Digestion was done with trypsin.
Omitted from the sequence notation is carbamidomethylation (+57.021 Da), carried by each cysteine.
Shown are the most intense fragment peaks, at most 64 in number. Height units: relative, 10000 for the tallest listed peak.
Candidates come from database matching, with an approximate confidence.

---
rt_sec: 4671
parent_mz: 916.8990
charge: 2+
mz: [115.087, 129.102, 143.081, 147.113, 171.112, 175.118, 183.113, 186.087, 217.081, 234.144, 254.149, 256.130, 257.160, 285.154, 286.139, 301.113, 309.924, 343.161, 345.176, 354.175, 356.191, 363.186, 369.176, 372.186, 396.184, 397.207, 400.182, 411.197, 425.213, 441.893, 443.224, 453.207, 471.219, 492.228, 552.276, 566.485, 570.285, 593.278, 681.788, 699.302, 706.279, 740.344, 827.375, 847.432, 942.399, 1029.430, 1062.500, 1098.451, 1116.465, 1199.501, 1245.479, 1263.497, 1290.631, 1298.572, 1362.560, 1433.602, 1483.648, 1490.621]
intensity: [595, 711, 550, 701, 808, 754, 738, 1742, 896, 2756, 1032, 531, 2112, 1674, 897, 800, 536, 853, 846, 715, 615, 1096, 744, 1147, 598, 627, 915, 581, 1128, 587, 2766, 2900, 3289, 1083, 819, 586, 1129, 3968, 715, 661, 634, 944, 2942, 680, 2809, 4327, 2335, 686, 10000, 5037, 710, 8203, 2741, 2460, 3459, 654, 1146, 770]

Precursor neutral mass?
1831.783 Da, the result of (m/z minus 1.00728) times 2.

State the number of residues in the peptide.
It has 18 residues.

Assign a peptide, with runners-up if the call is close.
DGLGGAVM[+15.9949]SSDSFTEESK
Conf.: near certain

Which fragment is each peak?
129.102 = y1-H2O, 147.113 = y1, 171.112 = int(GL), 186.087 = int(GGA), 217.081 = int(ES), 234.144 = y2, 285.154 = int(GLGG), 286.139 = b3, 343.161 = b4, 345.176 = y3-H2O, 363.186 = y3, 372.186 = a5, 400.182 = b5, 443.224 = a6, 453.207 = b6-H2O, 471.219 = b6, 492.228 = y4, 552.276 = b7-H2O, 570.285 = b7, 593.278 = y5, 681.788 = y12++, 699.302 = b8-H2O, 740.344 = y6, 827.375 = y7, 942.399 = y8, 1029.430 = y9, 1098.451 = y10-H2O, 1116.465 = y10, 1199.501 = y11-CH4SO, 1245.479 = y11-H2O, 1263.497 = y11, 1298.572 = y12-CH4SO, 1362.560 = y12, 1433.602 = y13, 1483.648 = y15-CH4SO, 1490.621 = y14

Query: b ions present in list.
b3, b4, b5, b6 and b7.

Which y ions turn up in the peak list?
y1, y2, y3, y4, y5, y6, y7, y8, y9, y10, y11, y12, y13 and y14.